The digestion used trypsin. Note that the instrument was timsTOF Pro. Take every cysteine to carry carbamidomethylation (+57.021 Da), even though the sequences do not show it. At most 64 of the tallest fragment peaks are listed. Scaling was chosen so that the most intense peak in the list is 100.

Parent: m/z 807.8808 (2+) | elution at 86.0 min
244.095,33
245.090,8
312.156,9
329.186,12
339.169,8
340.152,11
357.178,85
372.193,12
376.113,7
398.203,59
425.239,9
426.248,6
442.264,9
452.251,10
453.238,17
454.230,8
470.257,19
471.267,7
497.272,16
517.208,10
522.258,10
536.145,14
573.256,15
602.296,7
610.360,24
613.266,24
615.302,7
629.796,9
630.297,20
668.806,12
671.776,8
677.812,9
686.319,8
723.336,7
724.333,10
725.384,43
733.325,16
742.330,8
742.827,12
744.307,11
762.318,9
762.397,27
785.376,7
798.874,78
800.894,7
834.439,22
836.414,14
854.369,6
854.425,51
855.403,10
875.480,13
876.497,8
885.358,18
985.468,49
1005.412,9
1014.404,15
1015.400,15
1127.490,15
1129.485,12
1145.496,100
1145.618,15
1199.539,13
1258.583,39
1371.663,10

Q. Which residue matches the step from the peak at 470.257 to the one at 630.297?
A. Taking the difference yields 160.040, in agreement with cysteine (C) with carbamidomethylation, residue mass 160.031.

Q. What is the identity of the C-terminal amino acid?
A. L/I = leucine or isoleucine.

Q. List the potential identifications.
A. QDIICMEDLVHEI - near certain

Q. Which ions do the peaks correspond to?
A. [(1145.496, "y9"), (357.178, "b3"), (798.874, "prec-H2O 2+"), (398.203, "y3"), (854.425, "y7"), (985.468, "y8"), (725.384, "y6"), (1258.583, "y10"), (244.095, "b2"), (610.360, "y5"), (613.266, "b5-NH3"), (630.297, "b5"), (470.257, "b4"), (453.238, "b4-NH3"), (733.325, "b12-H2O 2+"), (497.272, "y4"), (1127.490, "y9-H2O"), (573.256, "y9 2+"), (836.414, "y7-H2O"), (1199.539, "b10-H2O"), (329.186, "a3"), (742.827, "b12 2+ 13C"), (668.806, "b11-H2O 2+"), (340.152, "b3-NH3"), (744.307, "b6-NH3"), (452.251, "b4-H2O"), (1371.663, "y11"), (1005.412, "b8"), (629.796, "y10 2+"), (677.812, "b11 2+"), (442.264, "a4"), (742.330, "b12 2+"), (339.169, "b3-H2O"), (602.296, "a5")]

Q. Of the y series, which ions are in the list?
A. y3, y4, y5, y6, y7, y8, y9, y10 and y11.

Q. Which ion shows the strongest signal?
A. The identity of the m/z 1145.496 peak is y9: the last 9 residues (CMEDLVHEI), charge 1+.